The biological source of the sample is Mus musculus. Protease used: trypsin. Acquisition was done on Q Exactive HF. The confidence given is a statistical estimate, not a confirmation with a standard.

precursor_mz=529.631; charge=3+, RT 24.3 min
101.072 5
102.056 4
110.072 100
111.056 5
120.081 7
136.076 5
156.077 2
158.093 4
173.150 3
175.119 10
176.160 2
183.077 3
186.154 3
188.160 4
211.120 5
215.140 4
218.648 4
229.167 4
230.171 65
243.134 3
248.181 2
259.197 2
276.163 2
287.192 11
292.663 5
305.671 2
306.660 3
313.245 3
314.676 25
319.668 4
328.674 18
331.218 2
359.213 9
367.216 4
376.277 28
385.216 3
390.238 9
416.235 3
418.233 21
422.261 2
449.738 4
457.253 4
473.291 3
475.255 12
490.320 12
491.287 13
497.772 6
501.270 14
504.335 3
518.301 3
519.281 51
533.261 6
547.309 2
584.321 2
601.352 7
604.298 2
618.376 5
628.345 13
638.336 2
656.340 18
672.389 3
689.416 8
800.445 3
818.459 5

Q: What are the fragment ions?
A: 376.277 = y1; 490.320 = y2; 618.376 = y3; 689.416 = y4; 818.459 = y5; 287.192 = b1; 418.233 = b2; 519.281 = b3; 656.340 = b4; 328.674 = b4(2+); 385.216 = b5(2+); 449.738 = b6(2+); 473.291 = y2-NH3; 601.352 = y3-NH3; 672.389 = y4-NH3; 800.445 = y5-H2O; 501.270 = b3-H2O; 638.336 = b4-H2O; 319.668 = b4-H2O(2+); 259.197 = a1; 390.238 = a2; 491.287 = a3; 628.345 = a4; 215.140 = int. LE-CO; 243.134 = int. LE; 101.072 = imm Q; 102.056 = imm E; 110.072 = imm H; 230.171 = whole tag

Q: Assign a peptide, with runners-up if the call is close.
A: (tmt)-GMTHLEAQNK(tmt)
Certainty: 99%

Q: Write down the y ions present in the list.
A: y1, y2, y3, y4 and y5.

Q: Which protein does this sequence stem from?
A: PDZ and LIM domain protein 5 (Pdlim5, Q8CI51), residues 60 to 69.

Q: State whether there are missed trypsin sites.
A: Missed sites: 0.

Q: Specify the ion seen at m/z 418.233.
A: The ion at m/z 418.233 is b2, corresponding to the first 2 residues (GM), charge 1+.